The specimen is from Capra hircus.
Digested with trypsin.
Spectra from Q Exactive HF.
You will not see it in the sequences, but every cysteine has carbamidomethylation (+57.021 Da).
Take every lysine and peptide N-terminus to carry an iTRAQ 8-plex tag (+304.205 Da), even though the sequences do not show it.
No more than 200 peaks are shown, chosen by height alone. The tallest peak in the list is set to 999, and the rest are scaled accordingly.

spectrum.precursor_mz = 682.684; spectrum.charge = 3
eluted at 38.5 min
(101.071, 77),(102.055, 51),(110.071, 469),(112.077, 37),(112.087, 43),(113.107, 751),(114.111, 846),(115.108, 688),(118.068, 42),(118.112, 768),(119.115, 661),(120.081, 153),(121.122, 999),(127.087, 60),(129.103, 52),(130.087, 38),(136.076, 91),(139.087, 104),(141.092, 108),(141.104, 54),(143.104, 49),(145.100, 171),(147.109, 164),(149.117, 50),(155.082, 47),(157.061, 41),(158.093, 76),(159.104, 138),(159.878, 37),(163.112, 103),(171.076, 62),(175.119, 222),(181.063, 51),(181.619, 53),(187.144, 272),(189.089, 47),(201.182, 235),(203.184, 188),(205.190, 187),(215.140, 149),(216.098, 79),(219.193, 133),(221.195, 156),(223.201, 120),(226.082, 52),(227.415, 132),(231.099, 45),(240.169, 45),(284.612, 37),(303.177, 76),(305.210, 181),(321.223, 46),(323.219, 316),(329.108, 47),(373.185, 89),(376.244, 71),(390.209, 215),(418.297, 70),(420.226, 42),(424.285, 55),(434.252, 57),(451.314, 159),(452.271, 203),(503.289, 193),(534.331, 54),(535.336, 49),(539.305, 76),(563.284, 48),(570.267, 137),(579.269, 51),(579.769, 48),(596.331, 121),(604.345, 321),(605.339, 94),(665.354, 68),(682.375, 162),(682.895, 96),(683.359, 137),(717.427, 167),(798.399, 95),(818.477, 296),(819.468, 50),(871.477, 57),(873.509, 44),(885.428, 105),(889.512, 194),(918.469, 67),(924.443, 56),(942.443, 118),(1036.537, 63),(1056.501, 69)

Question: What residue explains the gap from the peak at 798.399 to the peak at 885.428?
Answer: Subtraction gives 87.029, which matches the residue mass of serine (S) (87.032).

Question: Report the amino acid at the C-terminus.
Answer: Arginine [R].

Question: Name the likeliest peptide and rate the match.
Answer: FSGSN(deam)SGNTATLTISGAR, 99%

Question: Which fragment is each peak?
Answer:
m/z 175.119: y1
m/z 303.177: y3
m/z 390.209: y4
m/z 503.289: y5
m/z 604.345: y6
m/z 717.427: y7
m/z 818.477: y8
m/z 889.512: y9
m/z 539.305: b2
m/z 596.331: b3
m/z 798.399: b5
m/z 885.428: b6
m/z 942.443: b7
m/z 1056.501: b8
m/z 158.093: y1-NH3
m/z 373.185: y4-NH3
m/z 665.354: b4-H2O
m/z 924.443: b7-H2O
m/z 424.285: a1
m/z 216.098: int. SGA
m/z 112.087: Imm-R-NH3
m/z 113.107: tag reporter
m/z 114.111: tag reporter
m/z 115.108: tag reporter
m/z 118.112: tag reporter
m/z 119.115: tag reporter
m/z 121.122: tag reporter

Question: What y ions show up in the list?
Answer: y1, y3, y4, y5, y6, y7, y8 and y9.

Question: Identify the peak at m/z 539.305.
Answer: That's b2 at m/z 539.305, in other words the first 2 residues (FS), charge 1+.

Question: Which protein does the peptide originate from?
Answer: Ig-like domain-containing protein (A0A452FW61), residues 80 to 97; it is shared, with other genes numbering 2.

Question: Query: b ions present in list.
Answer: b2, b3, b5, b6, b7 and b8.